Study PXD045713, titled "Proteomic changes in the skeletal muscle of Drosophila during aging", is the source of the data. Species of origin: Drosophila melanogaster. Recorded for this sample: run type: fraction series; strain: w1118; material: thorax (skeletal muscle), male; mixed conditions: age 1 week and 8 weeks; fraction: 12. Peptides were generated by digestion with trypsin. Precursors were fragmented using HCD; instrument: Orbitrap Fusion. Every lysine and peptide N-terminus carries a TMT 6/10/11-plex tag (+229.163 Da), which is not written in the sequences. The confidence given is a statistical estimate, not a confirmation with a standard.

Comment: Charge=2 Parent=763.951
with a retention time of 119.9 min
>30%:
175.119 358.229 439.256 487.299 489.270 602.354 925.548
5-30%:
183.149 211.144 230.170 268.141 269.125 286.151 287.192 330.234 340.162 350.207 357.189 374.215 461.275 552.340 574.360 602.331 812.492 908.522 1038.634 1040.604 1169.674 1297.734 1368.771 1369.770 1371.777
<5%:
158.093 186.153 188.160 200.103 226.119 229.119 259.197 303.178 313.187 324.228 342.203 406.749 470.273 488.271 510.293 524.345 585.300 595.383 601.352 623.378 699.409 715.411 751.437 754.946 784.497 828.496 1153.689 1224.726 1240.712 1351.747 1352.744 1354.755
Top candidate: GAMIPLLDLAQR 99%
Modifications: only the fixed ones; Share of listed intensity explained: 86%; Bond coverage: 11 of 11; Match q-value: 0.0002; Source protein: GH08937p (ND-24, Q7JYN2); Protein positions: 97-108; Organism: Drosophila melanogaster
Peaks accounted for: y(1)-NH3 = 158.093 | y(1) = 175.119 | internal-IP-CO = 183.149 | internal-AQ = 200.103 | internal-IP = 211.144 | internal-LD = 229.119 | whole tag = 230.170 | a(1) = 259.197 | y(2)-NH3 = 286.151 | b(1) = 287.192 | y(2) = 303.178 | internal-LAQ = 313.187 | internal-IPL = 324.228 | a(2) = 330.234 | internal-LLD = 342.203 | y(3)-NH3 = 357.189 | b(2) = 358.229 | y(3) = 374.215 | internal-PLLD = 439.256 | a(3) = 461.275 | y(4)-NH3 = 470.273 | y(4) = 487.299 | b(3) = 489.270 | internal-PLLDL = 552.340 | a(4) = 574.360 | y(5)-NH3 = 585.300 | y(5) = 602.331 | b(4) = 602.354 | internal-PLLDLA = 623.378 | b(5) = 699.409 | y(6) = 715.411 | precursor-H2O²⁺ = 754.946 | a(6) = 784.497 | b(6) = 812.492 | y(7) = 828.496 | y(8)-NH3 = 908.522 | y(8) = 925.548 | y(9) = 1038.634 | b(8) = 1040.604 | b(9) = 1153.689 | y(10) = 1169.674 | b(10) = 1224.726 | y(11) = 1240.712